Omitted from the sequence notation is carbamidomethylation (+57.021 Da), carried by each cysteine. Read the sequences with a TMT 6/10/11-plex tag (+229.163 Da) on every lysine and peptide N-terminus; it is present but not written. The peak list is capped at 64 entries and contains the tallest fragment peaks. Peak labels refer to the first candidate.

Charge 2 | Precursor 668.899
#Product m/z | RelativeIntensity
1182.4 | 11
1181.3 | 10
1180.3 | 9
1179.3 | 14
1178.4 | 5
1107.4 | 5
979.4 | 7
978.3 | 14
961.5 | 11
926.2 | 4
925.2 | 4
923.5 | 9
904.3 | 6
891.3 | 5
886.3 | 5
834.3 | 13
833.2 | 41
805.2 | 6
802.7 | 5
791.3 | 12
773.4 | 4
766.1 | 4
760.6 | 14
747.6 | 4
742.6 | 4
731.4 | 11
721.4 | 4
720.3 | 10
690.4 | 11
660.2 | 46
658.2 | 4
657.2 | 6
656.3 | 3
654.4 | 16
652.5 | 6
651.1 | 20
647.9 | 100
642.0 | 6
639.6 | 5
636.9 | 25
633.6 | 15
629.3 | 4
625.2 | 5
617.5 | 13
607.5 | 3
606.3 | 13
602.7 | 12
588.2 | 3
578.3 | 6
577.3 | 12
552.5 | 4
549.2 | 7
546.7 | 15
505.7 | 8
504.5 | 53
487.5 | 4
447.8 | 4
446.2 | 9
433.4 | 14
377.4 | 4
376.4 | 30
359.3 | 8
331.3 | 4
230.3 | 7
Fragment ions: y1 +K (376.4); y2 +G (433.4); y3 +L (546.7); y4 +T (647.9); y5 +L (760.6); b2 +ES (446.2); b3 +M (577.3); b4 +L (690.4); b5 +T (791.3); b7 +LG (961.5); y4-H2O (629.3); y5-H2O (742.6); b5-H2O (773.4); a1 (331.3); a3 (549.2); precursor-H2O^2 (660.2); y1 13C (377.4)
Call: ESMLTLGK
Match confidence: secure
Mods: only the fixed ones
Formula: C53[13C]8H107N11[15N]2O17S
Calculated monoisotopic mass: 1335.7838 Da
Backbone bonds with an ion: 6 of 7
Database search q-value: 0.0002
Protein match: Tyrosyl-DNA phosphodiesterase 1 (TDP1, Q9NUW8)
Residues: 418-425
Protein's organism: Homo sapiens
Precursor neutral mass: 1335.783 Da
Residues the ladder does not order: E1-S2

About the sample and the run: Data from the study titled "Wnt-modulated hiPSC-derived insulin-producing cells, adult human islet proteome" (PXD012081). The sample analysed here came from Homo sapiens. Sample details: run type: fraction series; material: hiPSC-derived pancreatic endocrine cells and adult pancreatic islets (mixed in TMT pool); extract: basic pH reversed-phase peptide fraction. Protease for the digest: trypsin. Spectra from Orbitrap Fusion, fragmentation method CID. Expect fragment mass errors of up to 0.5 m/z.